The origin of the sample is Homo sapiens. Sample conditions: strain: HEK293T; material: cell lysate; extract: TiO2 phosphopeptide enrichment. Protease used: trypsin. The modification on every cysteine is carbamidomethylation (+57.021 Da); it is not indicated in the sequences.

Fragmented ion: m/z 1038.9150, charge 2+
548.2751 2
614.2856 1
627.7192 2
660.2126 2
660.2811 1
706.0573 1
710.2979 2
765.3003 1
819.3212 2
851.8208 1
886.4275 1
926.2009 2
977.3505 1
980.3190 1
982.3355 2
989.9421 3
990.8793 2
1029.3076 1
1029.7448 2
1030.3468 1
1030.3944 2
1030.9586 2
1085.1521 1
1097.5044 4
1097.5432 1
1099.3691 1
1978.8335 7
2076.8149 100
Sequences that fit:
- VEEEGS(ph)PGDPDHEASTQGR, tentative
Observed mass: 2075.815 Da
Matched peaks:
548.2751: y5
1097.5044: y10
980.3190: b9
851.8208: y16-NH3^2
710.2979: b7-H3PO4
989.9421: precursor-H3PO4^2
1030.3944: precursor-NH3^2
2076.8149: precursor